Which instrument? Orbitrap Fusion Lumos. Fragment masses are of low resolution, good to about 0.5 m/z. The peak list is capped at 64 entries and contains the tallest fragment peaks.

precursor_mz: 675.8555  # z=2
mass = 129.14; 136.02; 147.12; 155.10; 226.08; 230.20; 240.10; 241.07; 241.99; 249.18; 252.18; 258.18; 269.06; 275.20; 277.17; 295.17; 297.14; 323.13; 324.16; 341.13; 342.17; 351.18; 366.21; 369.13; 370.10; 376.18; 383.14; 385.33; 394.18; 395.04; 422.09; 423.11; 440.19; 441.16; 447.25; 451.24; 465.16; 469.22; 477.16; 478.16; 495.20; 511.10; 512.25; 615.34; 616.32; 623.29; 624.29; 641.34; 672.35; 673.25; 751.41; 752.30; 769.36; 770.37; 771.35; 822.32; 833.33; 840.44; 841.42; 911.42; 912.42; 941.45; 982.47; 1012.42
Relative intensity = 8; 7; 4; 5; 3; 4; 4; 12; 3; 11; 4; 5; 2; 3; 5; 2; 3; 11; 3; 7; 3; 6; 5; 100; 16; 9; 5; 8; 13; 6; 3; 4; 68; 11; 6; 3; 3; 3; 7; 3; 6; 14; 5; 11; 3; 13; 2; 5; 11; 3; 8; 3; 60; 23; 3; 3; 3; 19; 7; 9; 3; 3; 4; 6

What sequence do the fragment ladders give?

The precursor sits at m/z 675.8555 with charge 2+, so the neutral mass is 1349.696 Da.

y ions read from the C-terminal end; the starting point is water plus a proton (19.018):
y1 147.12: +128.10 = K/Q
y2 275.20: +128.08 = K/Q
y3 376.18: +100.98 = T
y4 447.25: +71.07 = A
y6 615.34: +168.09 = a gap that may be A + P (this step gives no order)
y7 672.35: +57.01 = G
y8 769.36: +97.01 = P
y9 840.44: +71.08 = A
y10 911.42: +70.98 = A
y11 982.47: +71.05 = A
The gap from the last y ion to the whole peptide (MH+) is 368.23, which corresponds to a gap (residues unknown)

With a proton (1.007) as the starting point, the b ladder from the N-terminus reads:
b2 241.07: +240.06 = a gap that may be C + H (this step gives no order)
b3 369.13: +128.06 = K/Q
b4 440.19: +71.06 = A
b5 511.10: +70.91 = A
b ion 833.33: +322.23 = a gap (residues unknown)

Joining the ladders at b 833.33 and y 615.34: 96.96 = P
Joining the ladders at b 833.33 and y 447.25: 71.13 = A

What the steps support is <gap 240.06>(K/Q)AAAPGPAAT(K/Q)(K/Q); they leave the rest open.

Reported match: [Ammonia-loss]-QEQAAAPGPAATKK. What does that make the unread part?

[Ammonia-loss]-QE accounts for the 240.06 gap (calc. 240.075).
Its calculated mass is 1349.694 Da, and the precursor gives 1349.696.

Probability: 0.99
What each peak is:
369.13  b3
440.19  b4
769.36  y8
770.37  y8+i
840.44  y9
370.10  b3+i
511.10  b5
241.07  b2
672.35  y7
441.16  b4+i
615.34  y6
376.18  y3
911.42  y10
129.14  y1-H2O
385.33  y8(2+)
751.41  y8-H2O
341.13  a3
841.42  y9+i
447.25  y4
351.18  b3-H2O
258.18  y2-NH3
512.25  b5+i
423.11  b4-NH3
982.47  y11
147.12  y1
912.42  y10+i
275.20  y2
616.32  y6+i
422.09  b4-H2O
673.25  y7+i
833.33  b9